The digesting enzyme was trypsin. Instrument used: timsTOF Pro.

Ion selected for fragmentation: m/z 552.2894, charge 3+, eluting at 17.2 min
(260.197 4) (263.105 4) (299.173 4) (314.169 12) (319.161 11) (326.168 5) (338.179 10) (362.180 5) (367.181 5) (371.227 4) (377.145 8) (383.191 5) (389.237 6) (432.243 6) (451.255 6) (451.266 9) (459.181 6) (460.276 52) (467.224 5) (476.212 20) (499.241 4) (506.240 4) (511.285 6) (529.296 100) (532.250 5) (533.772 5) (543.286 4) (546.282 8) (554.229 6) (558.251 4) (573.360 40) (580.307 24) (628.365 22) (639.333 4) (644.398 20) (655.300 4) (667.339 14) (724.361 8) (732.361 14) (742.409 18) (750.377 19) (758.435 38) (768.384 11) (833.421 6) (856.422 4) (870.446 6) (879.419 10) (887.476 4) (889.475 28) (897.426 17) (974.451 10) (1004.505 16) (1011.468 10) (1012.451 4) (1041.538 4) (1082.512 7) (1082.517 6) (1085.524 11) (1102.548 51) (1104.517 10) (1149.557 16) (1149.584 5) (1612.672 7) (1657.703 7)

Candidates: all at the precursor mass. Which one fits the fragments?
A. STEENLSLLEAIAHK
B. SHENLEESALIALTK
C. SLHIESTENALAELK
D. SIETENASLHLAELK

C = SLHIESTENALAELK. The b and y ions that match come to 0 for A, 0 for B, 16 for C and 5 for D.

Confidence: 99%
Fragment matches:
m/z 260.197: y2
m/z 299.173: internal NAL
m/z 314.169: internal LAE
m/z 338.179: b3
m/z 371.227: y3-H2O
m/z 389.237: y3
m/z 451.266: b4
m/z 460.276: y4
m/z 467.224: internal HIES
m/z 506.240: b9^2
m/z 546.282: prec-H2O^3
m/z 573.360: y5
m/z 580.307: b5
m/z 644.398: y6
m/z 667.339: b6
m/z 750.377: b7-H2O
m/z 758.435: y7
m/z 768.384: b7
m/z 870.446: y8-NH3
m/z 879.419: b8-H2O
m/z 887.476: y8
m/z 897.426: b8
m/z 1011.468: b9
m/z 1082.512: b10